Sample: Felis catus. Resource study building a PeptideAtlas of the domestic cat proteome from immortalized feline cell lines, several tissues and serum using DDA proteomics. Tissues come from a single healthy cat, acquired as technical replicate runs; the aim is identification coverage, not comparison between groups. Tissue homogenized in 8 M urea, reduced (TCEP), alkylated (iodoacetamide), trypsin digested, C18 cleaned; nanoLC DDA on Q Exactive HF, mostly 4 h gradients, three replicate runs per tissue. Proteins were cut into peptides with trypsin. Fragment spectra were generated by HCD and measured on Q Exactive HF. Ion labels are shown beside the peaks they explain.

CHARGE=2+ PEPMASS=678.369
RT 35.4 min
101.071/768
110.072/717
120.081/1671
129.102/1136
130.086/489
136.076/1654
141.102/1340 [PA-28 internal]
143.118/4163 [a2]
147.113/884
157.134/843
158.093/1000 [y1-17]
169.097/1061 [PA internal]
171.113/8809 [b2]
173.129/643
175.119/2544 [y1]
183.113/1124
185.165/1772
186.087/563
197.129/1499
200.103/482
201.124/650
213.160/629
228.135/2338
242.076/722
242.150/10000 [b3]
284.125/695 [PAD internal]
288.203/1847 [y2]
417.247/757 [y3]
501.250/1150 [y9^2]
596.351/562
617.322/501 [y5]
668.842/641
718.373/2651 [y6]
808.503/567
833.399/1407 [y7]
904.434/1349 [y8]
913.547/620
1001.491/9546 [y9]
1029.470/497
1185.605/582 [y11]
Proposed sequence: GIALPADTAEELR
Assignment confidence: near certain
Matched intensity: 70%
Backbone bonds with an ion: 10 of 12
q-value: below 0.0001
From protein: adenosine deaminase (ADA, A0ABI7YGA6)
Position in protein: 35-47
Protein's organism: Felis catus